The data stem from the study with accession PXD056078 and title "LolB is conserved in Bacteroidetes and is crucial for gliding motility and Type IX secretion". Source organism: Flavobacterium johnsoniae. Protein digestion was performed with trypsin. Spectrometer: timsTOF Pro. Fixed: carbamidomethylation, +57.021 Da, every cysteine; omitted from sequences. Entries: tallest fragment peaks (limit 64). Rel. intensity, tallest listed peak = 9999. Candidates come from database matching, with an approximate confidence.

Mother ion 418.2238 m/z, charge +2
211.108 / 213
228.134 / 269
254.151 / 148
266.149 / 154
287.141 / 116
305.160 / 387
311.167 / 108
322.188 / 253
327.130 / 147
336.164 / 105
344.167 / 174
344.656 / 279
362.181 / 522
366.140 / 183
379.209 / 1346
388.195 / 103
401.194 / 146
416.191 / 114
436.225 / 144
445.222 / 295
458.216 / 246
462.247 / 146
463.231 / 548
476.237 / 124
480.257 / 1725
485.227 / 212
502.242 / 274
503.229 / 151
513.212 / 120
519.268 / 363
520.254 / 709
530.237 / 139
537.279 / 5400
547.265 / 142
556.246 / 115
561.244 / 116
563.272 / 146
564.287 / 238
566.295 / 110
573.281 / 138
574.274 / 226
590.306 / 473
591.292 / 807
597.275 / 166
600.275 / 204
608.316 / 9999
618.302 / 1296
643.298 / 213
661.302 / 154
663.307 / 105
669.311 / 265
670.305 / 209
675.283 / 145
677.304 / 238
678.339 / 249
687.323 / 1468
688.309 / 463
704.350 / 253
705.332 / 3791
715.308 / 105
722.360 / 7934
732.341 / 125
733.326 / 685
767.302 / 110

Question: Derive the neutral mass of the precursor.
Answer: The calculation (m/z − 1.00728) × 2 returns 834.433 Da.

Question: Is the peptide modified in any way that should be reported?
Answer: None.

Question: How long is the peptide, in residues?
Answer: 8 residues.

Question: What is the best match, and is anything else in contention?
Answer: LNAGTGFR (firm, 99%)

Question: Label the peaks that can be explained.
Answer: b2-NH3 at 211.108; b2 at 228.134; y2-NH3 at 305.160; y2 at 322.188; y3-NH3 at 362.181; y3 at 379.209; y4-H2O at 462.247; y4-NH3 at 463.231; y4 at 480.257; y5-H2O at 519.268; y5-NH3 at 520.254; y5 at 537.279; y6-H2O at 590.306; y6-NH3 at 591.292; y6 at 608.316; y7-H2O at 704.350; y7-NH3 at 705.332; y7 at 722.360

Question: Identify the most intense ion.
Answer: The ion y6 gives the peak at m/z 608.316; it corresponds to the last 6 residues (AGTGFR), charge 1+.